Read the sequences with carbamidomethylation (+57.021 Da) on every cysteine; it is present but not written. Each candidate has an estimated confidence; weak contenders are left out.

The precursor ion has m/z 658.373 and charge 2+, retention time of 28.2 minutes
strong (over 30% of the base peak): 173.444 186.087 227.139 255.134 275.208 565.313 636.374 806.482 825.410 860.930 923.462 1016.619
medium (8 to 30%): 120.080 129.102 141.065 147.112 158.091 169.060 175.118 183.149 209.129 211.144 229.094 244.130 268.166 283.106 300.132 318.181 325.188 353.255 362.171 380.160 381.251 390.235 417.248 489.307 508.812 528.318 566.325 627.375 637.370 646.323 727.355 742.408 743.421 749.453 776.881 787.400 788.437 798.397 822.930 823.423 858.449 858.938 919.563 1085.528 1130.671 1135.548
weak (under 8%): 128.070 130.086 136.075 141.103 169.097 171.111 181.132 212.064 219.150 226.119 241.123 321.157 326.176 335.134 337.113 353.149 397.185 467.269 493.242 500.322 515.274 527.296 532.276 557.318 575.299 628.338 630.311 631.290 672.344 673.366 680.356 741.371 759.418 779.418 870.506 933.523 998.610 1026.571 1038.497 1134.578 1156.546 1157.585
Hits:
#1 ANNPIGIFVDKK, probability 0.99
Modifications: none
Theoretical neutral mass: 1314.7296 Da
Explained intensity: 41%
Backbone bonds with an ion: 10 of 11
Species: Fusobacterium nucleatum
Labelled peaks:
mz,ion
120.080,imm(F)
129.102,y1-H2O+
130.086,y1-NH3+
147.112,y1+
158.091,a2+
169.060,b2-NH3+
186.087,b2+
268.166,internal-PIG
275.208,y2+
283.106,b3-NH3+
300.132,b3+
318.181,internal-GIF
325.188,internal-NPI
362.171,internal-FVD
380.160,b4-NH3+
381.251,internal-PIGI
390.235,y3+
397.185,b4+
417.248,internal-GIFV
489.307,y4+
493.242,b5-NH3+
508.812,y9++
528.318,internal-PIGIF
557.318,y10-NH3++
636.374,y5+
749.453,y6+
806.482,y7+
919.563,y8+
998.610,y9-H2O+
1016.619,y9+
1130.671,y10+

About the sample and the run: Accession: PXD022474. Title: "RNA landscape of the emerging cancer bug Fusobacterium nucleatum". Derived from Fusobacterium nucleatum subsp. nucleatum ATCC 23726. For digestion, trypsin was used. Instrument = Orbitrap Fusion; fragmentation = HCD.